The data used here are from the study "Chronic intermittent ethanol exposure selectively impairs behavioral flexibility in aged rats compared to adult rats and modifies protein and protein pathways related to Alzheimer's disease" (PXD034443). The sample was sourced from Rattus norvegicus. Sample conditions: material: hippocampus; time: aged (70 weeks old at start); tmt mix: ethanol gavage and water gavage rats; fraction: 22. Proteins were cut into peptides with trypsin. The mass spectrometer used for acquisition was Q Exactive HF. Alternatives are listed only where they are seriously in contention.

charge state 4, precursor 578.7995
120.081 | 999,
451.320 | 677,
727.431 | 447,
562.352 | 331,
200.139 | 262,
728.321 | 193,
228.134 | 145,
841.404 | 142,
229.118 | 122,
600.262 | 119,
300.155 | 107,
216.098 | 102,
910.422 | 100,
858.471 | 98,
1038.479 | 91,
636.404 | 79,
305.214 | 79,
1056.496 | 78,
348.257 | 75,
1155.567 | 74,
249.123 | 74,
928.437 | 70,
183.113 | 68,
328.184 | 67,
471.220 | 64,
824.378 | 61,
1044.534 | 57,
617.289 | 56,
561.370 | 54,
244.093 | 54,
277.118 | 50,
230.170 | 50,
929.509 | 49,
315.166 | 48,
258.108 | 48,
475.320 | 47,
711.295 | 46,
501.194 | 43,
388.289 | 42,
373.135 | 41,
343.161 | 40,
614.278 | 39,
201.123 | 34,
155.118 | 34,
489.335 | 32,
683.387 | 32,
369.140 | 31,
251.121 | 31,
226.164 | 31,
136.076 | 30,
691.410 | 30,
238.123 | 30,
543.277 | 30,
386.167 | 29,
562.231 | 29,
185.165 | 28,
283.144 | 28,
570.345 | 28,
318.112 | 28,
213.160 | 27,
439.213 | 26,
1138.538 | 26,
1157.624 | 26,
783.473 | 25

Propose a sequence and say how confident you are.
NLDQEQLSQVLDAMFEK(tmtpro) 99%

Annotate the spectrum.
F immonium 120.081
internal LS-H2O 183.113
internal VL-CO 185.165
a2 200.139
internal LS 201.123
internal VL 213.160
internal SQ 216.098
y1(2+) 226.164
b2 228.134
internal LD 229.118
internal DQ 244.093
internal FE-CO 249.123
internal QE 258.108
internal FE 277.118
internal LDA 300.155
intact tag 305.214
a3 315.166
internal DAM 318.112
internal VLD 328.184
b3 343.161
internal DQE 373.135
internal QEQ 386.167
y1 451.320
b4 471.220
internal DQEQ 501.194
y2-H2O 562.352
b5 600.262
b6-NH3 711.295
y3 727.431
b6 728.321
b7-NH3 824.378
b7 841.404
y4 858.471
b8-H2O 910.422
b8 928.437
y5 929.509
b9-H2O 1038.479
y6 1044.534
b9 1056.496
b10-NH3 1138.538
b10 1155.567
y7 1157.624

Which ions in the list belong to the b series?
b2, b3, b4, b5, b6, b7, b8, b9 and b10.

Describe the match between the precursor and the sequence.
Against the calculated m/z of 578.7995, the error is -0.1 ppm.